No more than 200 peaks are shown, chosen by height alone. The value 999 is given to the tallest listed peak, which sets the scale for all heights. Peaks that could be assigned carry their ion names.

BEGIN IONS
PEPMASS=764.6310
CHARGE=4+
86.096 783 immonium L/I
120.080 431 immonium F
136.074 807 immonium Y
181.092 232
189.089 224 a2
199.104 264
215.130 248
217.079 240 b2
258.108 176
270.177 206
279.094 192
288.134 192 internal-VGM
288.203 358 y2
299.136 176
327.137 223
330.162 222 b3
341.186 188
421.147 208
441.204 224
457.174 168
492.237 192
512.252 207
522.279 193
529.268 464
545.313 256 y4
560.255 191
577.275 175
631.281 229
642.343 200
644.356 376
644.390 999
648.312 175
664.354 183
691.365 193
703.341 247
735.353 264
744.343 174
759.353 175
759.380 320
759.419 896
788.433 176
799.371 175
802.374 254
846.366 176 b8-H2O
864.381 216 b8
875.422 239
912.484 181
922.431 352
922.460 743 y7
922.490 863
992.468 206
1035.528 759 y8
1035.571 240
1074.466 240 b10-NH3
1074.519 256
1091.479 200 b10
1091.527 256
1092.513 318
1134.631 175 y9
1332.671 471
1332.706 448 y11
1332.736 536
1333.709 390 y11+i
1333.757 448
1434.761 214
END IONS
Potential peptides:
* SELSGNFEQVIVGMMTPTVLYDVQELR	good
Mods: none
Molecular formula: C134H215N33O44S2
Precursor error: -3.0 ppm
Bonds covered: 10 of 26
Observed mass: 3054.495 Da
Residues the ladder does not order: S1-E2, S4-E8, Q9-V10, I11-T16, P17-T18, Y21-V23, Q24-E25, L26-R27

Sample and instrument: The sample was sourced from Homo sapiens. Enzymatic digestion was performed using trypsin. The measurements were made on TripleTOF 5600.